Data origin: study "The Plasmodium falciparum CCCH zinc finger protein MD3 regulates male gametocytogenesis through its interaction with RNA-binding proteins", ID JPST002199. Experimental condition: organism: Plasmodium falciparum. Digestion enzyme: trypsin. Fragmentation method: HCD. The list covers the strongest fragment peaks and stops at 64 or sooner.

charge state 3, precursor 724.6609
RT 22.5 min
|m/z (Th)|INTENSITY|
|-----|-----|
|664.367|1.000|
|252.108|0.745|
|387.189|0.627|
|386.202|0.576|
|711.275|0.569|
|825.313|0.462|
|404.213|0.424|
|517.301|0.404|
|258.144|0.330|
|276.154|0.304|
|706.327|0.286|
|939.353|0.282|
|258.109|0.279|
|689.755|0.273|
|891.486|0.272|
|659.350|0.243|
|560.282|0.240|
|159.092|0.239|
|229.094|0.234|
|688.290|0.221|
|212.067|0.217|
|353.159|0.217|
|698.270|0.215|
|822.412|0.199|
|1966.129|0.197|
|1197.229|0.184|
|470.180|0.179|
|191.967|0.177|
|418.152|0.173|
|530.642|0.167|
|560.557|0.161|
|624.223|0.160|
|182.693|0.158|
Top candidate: HNTENDNNNNNNIFIQEK
Confidence: 99%
Alternatives: n/a
Formula: C88H134N30O35
Calculated monoisotopic mass: 2170.9628 Da
Mass error: -0.9 ppm
Share of listed intensity explained: 71%
Backbone bonds with an ion: 11 of 17
Measured neutral mass: 2170.961 Da
Residues the ladder does not order: H1-N2, E4-D6, E17-K18
Annotation:
- 229.094: int(NN)
- 252.108: b2
- 258.109: int(QE)
- 258.144: y2-H2O
- 276.154: y2
- 353.159: b3
- 386.202: y3-H2O
- 387.189: y3-NH3
- 404.213: y3
- 470.180: b8²⁺
- 517.301: y4
- 664.367: y5
- 689.755: b12-NH3²⁺
- 698.270: b12²⁺
- 711.275: b6
- 825.313: b7
- 891.486: y7
- 939.353: b8